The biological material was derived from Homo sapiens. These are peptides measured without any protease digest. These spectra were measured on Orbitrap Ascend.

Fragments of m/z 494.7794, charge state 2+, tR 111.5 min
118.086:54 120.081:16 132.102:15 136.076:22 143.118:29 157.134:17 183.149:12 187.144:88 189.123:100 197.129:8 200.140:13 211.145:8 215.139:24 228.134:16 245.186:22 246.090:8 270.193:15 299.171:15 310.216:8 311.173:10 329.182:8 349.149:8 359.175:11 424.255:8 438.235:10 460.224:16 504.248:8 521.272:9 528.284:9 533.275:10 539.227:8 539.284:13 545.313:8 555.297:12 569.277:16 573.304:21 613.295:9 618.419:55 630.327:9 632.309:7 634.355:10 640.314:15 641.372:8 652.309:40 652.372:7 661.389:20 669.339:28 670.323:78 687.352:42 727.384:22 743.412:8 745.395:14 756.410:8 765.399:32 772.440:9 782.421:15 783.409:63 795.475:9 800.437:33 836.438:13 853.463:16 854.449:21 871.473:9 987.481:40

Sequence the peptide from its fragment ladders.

Since the precursor at m/z 494.7794 has charge 2+, its neutral mass is 987.544 Da.

b-ion series, N-terminus onward, starting at 1.007 (a proton):
b2 215.139: +214.132 = a gap that fits L/I + T (order open)
b4 460.224: +245.085 = a gap that fits M + N (order open)
b5 573.304: +113.080 = L/I
b6 630.327: +57.023 = G
b7 687.352: +57.025 = G
b8 800.437: +113.085 = L/I
b9 871.473: +71.036 = A
The gap from the last b ion to the whole peptide (MH+, less water) is 99.07, which corresponds to V

Together the steps give {214.132}{245.085}LGGLAV, with each open stretch written as its mass. Leu and Ile weigh the same, so both are written L.

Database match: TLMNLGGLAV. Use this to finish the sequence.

Gap 214.132 -> TL (214.132)
Gap 245.085 -> MN (245.083)
Peptide mass: 987.542 Da (calculated).

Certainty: 98%
Labelled peaks:
118.086 → y1
187.144 → a2
189.123 → y2
197.129 → b2-H2O
200.140 → int. NL-CO
215.139 → b2
228.134 → int. NL
246.090 → int. MN
299.171 → int. GGLA
359.175 → int. LMN
460.224 → b4
545.313 → a5
555.297 → b5-H2O
573.304 → b5
613.295 → b6-NH3
630.327 → b6
669.339 → b7-H2O
670.323 → b7-NH3
687.352 → b7
772.440 → a8
782.421 → b8-H2O
783.409 → b8-NH3
800.437 → b8
853.463 → b9-H2O
854.449 → b9-NH3
871.473 → b9